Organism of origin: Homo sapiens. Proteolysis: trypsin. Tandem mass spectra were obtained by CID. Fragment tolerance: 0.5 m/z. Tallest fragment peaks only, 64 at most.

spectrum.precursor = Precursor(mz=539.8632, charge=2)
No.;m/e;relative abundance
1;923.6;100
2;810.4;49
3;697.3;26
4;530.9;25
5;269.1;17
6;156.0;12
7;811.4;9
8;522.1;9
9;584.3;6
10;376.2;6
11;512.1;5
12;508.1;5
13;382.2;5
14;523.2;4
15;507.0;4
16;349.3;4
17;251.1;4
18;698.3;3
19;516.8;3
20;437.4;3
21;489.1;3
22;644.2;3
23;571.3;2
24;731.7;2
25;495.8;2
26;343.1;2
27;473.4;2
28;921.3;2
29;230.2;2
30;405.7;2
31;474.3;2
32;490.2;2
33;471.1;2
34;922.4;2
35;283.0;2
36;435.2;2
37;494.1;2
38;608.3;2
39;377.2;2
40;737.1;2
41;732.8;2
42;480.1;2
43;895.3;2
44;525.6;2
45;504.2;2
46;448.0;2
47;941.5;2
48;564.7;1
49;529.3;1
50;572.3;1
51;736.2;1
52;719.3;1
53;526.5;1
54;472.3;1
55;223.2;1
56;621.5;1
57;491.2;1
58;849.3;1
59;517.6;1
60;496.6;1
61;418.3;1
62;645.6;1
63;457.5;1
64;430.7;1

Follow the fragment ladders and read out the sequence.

The precursor m/z of 539.8632 at charge 2+ translates to a neutral mass of 1077.712 Da.

y ions: C-terminus first, starting mass water plus a proton (19.018):
y1 156.0: +137.0 = H
y2 269.1: +113.1 = L/I
y3 382.2: +113.1 = L/I
The gap from the last y ion to the whole peptide (MH+) is 696.5, which corresponds to a gap that this step does not resolve

b ladder as read from the N-terminus, with a proton (1.007) as the base:
b1 343.1: +342.1 = L/I with the terminal +229.16
b2 471.1: +128.0 = Q
b3 584.3: +113.2 = L/I
b4 697.3: +113.0 = L/I
b5 810.4: +113.1 = L/I
b6 923.6: +113.2 = L/I
Step from the last b ion to MH+ less water: 137.1 = H

(+229.16)-LQLLLLH is the matched peptide, and its calculated mass is 1077.711 Da. Caveat: nothing in these steps tells L from I.

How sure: almost certain
Interpreted peaks:
156.0  y(1)
269.1  y(2)
382.2  y(3)
343.1  b(1)
471.1  b(2)
584.3  b(3)
697.3  b(4)
810.4  b(5)
923.6  b(6)
251.1  y(2)-H2O
530.9  p-H2O(2+)
698.3  b(4) M+1
811.4  b(5) M+1